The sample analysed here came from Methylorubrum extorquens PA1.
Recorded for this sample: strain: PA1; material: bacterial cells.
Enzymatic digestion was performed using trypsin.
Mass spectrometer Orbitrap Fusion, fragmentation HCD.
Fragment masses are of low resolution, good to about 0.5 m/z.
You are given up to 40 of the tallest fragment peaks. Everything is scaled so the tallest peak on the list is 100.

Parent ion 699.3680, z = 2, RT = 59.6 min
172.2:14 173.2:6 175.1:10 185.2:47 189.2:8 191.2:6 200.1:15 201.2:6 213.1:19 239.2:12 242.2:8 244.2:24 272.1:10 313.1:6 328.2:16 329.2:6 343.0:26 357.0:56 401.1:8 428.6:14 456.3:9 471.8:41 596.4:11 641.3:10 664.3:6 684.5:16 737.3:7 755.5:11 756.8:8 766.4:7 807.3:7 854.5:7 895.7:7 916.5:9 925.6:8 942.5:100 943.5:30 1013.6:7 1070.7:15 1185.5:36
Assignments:
- y1 +R, 175.1
- y3 +IL, 401.1
- y8, 942.5
- y8^2, 471.8
- y9 +A, 1013.6
- y10 +G, 1070.7
- y11 +D, 1185.5
- b2 +IV, 213.1
- b3 +D, 328.2
- b5 +GA, 456.3
- y8-NH3, 925.6
- b7-H2O, 664.3
- a2, 185.2
- a9, 854.5
- y8+i, 943.5
Proposed sequence: IVDGAPEAEDILR (very high)
Theoretical neutral mass: 1396.7198 Da
Error: +1.2 ppm
Matched intensity: 54%
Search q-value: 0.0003
Observed mass: 1396.721 Da